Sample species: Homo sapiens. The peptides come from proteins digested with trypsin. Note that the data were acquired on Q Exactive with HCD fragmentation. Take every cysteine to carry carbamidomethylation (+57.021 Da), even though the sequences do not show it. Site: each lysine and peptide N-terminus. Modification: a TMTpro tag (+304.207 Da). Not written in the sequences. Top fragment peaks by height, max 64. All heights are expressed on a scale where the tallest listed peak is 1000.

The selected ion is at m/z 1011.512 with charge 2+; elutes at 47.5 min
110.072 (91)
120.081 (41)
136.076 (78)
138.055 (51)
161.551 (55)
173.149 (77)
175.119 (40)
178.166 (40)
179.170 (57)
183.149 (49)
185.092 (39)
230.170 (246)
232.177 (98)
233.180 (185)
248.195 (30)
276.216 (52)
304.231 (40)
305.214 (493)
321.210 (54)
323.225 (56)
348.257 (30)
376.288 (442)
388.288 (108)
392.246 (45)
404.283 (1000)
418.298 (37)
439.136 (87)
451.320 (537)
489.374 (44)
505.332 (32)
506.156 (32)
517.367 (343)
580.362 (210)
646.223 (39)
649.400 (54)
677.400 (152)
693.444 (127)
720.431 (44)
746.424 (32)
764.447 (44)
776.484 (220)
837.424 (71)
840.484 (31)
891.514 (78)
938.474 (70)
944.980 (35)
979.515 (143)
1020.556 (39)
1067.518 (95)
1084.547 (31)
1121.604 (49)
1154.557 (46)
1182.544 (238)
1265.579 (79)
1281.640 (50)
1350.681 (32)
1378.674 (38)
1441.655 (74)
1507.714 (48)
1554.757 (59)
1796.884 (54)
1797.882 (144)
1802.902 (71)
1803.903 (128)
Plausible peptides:
1. VICCTEDM[Oxidation]LEK	high
Modifications: oxidation on M8
Theoretical neutral mass: 2021.0129 Da
Matched intensity: 66%
Cleavages seen: 10 of 10
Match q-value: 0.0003
Protein: Methylthioribose-1-phosphate isomerase (MRI1, Q9BV20)
Organism: Homo sapiens
Order not fixed by the main ion series: none
Ion assignments: 451.320 [y_1 +K], 580.362 [y_2 +E], 693.444 [y_3 +L], 840.484 [y_4 +M[Oxidation]], 1084.547 [y_6 +ED], 404.283 [b_1 +V], 517.367 [b_2 +I], 677.400 [b_3 +C], 837.424 [b_4 +C], 938.474 [b_5 +T], 1067.518 [b_6 +E], 1182.544 [b_7 +D], 776.484 [y_4-CH4SO], 891.514 [y_5-CH4SO], 1020.556 [y_6-CH4SO], 1121.604 [y_7-CH4SO], 1441.655 [y_9-CH4SO], 1265.579 [b_8-CH4SO], 1378.674 [b_9-CH4SO], 1507.714 [b_10-CH4SO], 376.288 [a_1], 489.374 [a_2], 649.400 [a_3], 1154.557 [a_7], 979.515 [p-CH4SO 2+], 506.156 [int. CTED], 305.214 [whole tag]